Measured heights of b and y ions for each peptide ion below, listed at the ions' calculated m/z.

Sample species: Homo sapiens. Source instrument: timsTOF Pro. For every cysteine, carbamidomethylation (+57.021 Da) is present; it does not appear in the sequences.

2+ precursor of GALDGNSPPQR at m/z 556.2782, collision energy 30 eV
* 497.283 100 (y4)
* 584.315 70 (y5)
* 698.358 89 (y6)
* 712.326 12 (b8)
* 755.379 97 (y7)
* 870.406 76 (y8)
* 937.437 24 (b10)
* 983.490 45 (y9)

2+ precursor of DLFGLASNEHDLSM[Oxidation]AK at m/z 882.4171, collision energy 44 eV
* 365.185 57 (y3)
* 376.187 26 (b3)
* 433.208 100 (b4)
* 546.292 48 (b5)
* 617.329 54 (b6)
* 680.328 56 (y6)
* 704.361 29 (b7)
* 817.387 51 (y7)
* 818.404 69 (b8)
* 946.430 31 (y8)
* 1060.473 34 (y9)
* 1084.506 39 (b10)
* 1147.505 42 (y10)
* 1218.542 71 (y11)
* 1312.617 48 (b12)
* 1388.647 27 (y13)

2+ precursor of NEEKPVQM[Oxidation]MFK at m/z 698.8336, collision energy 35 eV
* 501.230 7 (b4)
* 572.257 68 (y4)
* 598.283 100 (b5)
* 697.352 30 (b6)
* 700.316 73 (y5)
* 799.384 53 (y6)
* 825.410 51 (b7)
* 896.437 53 (y7)
* 1024.532 51 (y8)
* 1250.554 35 (b10)

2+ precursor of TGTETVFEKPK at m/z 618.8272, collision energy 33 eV
* 260.124 45 (b3)
* 372.261 45 (y3)
* 490.214 46 (b5)
* 501.303 41 (y4)
* 589.283 43 (b6)
* 648.372 100 (y5)
* 736.351 12 (b7)
* 747.440 47 (y6)
* 848.488 48 (y7)
* 977.530 40 (y8)
* 1078.578 29 (y9)
* 1135.599 24 (y10)

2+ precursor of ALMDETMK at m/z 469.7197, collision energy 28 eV
* 278.153 78 (y2)
* 379.201 84 (y3)
* 508.244 41 (y4)
* 623.271 31 (y5)
* 754.311 100 (y6)
* 867.395 47 (y7)

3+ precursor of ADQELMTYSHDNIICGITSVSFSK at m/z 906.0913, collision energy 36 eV
* 381.213 79 (y3)
* 444.173 41 (b4)
* 468.245 48 (y4)
* 543.268 51 (y10(2+))
* 557.257 51 (b5)
* 567.314 35 (y5)
* 599.810 100 (y11(2+))
* 654.346 43 (y6)
* 688.297 29 (b6)
* 703.288 27 (b12(2+))
* 755.393 73 (y7)
* 759.830 48 (b13(2+))
* 789.345 23 (b7)
* 816.372 71 (b14(2+))
* 839.417 52 (y15(2+))
* 868.477 28 (y8)
* 882.933 70 (y16(2+))
* 925.499 67 (y9)
* 964.465 63 (y17(2+))
* 981.440 49 (b17(2+))
* 1014.988 58 (y18(2+))
* 1031.964 51 (b18(2+))
* 1039.440 49 (b9)
* 1075.480 60 (b19(2+))
* 1080.509 98 (y19(2+))
* 1085.530 61 (y10)
* 1137.051 47 (y20(2+))
* 1198.614 51 (y11)
* 1201.572 53 (y21(2+))
* 1265.601 71 (y22(2+))
* 1405.569 36 (b12)
* 1518.653 29 (b13)

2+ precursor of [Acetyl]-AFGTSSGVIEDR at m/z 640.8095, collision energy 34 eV
* 419.188 100 (y3)
* 631.341 65 (y5)
* 775.394 44 (y7)
* 862.427 34 (y8)
* 862.430 51 (b9)
* 991.473 78 (b10)

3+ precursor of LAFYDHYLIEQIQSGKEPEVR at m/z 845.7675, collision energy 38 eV
* 451.241 100 (y8(2+))
* 500.283 66 (y4)
* 515.270 48 (y9(2+))
* 629.325 22 (y5)
* 697.343 78 (b11(2+))
* 700.362 50 (y12(2+))
* 747.346 45 (b6)
* 753.885 54 (b12(2+))
* 756.904 50 (y13(2+))
* 757.420 43 (y6)
* 813.446 61 (y14(2+))
* 814.442 88 (y7)
* 894.978 56 (y15(2+))
* 901.474 50 (y8)
* 910.409 47 (b7)
* 963.508 53 (y16(2+))
* 1018.510 56 (b17(2+))
* 1021.021 49 (y17(2+))
* 1023.493 53 (b8)
* 1029.532 66 (y9)
* 1102.553 33 (y18(2+))
* 1131.557 58 (b19(2+))
* 1136.578 43 (b9)
* 1142.616 40 (y10)
* 1176.087 54 (y19(2+))
* 1265.620 27 (b10)
* 1393.679 36 (b11)

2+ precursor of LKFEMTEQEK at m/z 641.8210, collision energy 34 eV
* 389.255 35 (b3)
* 404.214 51 (y3)
* 518.297 25 (b4)
* 533.257 48 (y4)
* 634.304 100 (y5)
* 750.385 34 (b6)
* 765.345 64 (y6)
* 879.428 33 (b7)
* 894.387 84 (y7)
* 1041.456 63 (y8)
* 1136.529 33 (b9)

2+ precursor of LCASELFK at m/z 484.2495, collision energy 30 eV
* 274.122 45 (b2)
* 294.181 31 (y2)
* 345.159 21 (b3)
* 407.265 48 (y3)
* 432.191 63 (b4)
* 536.308 38 (y4)
* 561.234 32 (b5)
* 623.340 100 (y5)
* 694.377 62 (y6)
* 854.408 56 (y7)